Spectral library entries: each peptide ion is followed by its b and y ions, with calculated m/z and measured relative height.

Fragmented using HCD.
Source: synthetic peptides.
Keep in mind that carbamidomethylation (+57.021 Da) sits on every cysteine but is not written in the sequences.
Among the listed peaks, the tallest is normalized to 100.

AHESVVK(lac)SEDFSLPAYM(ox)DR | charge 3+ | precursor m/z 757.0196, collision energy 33
-----
1388.633   6 <b12>
1301.601   6 <b11>
1230.546   3 <y10>
1154.532   17 <b10>
1115.519   3 <y9>
1039.505   5 <b9>
968.451   12 <y8>
910.463   7 <b8>
881.419   6 <y7>
823.431   28 <b7>
768.334   100 <y6>
671.282   14 <y5>
623.315   31 <b6>
600.245   9 <y4>
577.770   2 <b10^2+>
524.246   16 <b5>
455.735   2 <b8^2+>
441.213   1 <y7^2+>
437.181   4 <y3>
425.178   7 <b4>
412.219   4 <b7^2+>
384.671   33 <y6^2+>
338.146   7 <b3>
312.161   2 <b6^2+>
300.626   1 <y4^2+>
290.146   2 <y2>
209.103   10 <b2>
175.119   21 <y1>
-----

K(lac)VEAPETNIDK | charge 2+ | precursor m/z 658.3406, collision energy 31
-----
1169.568   2 <b10>
1115.558   18 <y10>
1016.490   85 <y9>
941.457   1 <b8>
887.447   37 <y8>
827.415   42 <b7>
816.410   100 <y7>
719.357   4 <y6>
590.314   20 <y5>
500.271   10 <b4>
489.267   17 <y4>
429.234   50 <b3>
408.709   3 <y7^2+>
375.224   15 <y3>
300.192   54 <b2>
262.140   11 <y2>
147.113   28 <y1>
-----

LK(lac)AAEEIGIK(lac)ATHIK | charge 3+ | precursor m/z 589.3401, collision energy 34
-----
1381.769   2 <y12>
1310.731   4 <y11>
1181.689   6 <y10>
1052.646   17 <y9>
997.556   4 <b9>
939.562   100 <y8>
884.472   16 <b8>
882.541   20 <y7>
827.451   5 <b7>
826.965   3 <y14^2+>
769.457   92 <y6>
726.906   10 <y13^2+>
714.367   37 <b6>
691.388   8 <y12^2+>
655.869   2 <y11^2+>
591.348   1 <y10^2+>
585.324   20 <b5>
569.341   48 <y5>
526.827   7 <y9^2+>
498.303   22 <y4>
470.285   10 <y8^2+>
456.282   11 <b4>
442.740   2 <b8^2+>
441.774   5 <y7^2+>
397.256   20 <y3>
385.245   19 <b3>
314.207   36 <b2>
260.197   10 <y2>
147.113   15 <y1>
-----

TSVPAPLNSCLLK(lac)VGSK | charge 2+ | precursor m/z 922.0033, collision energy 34
-----
816.519   21 <y7>
703.435   28 <y6>
666.382   31 <b7>
590.351   54 <y5>
390.235   52 <y4>
291.166   100 <y3>
234.145   28 <y2>
189.087   45 <b2>
147.113   62 <y1>
-----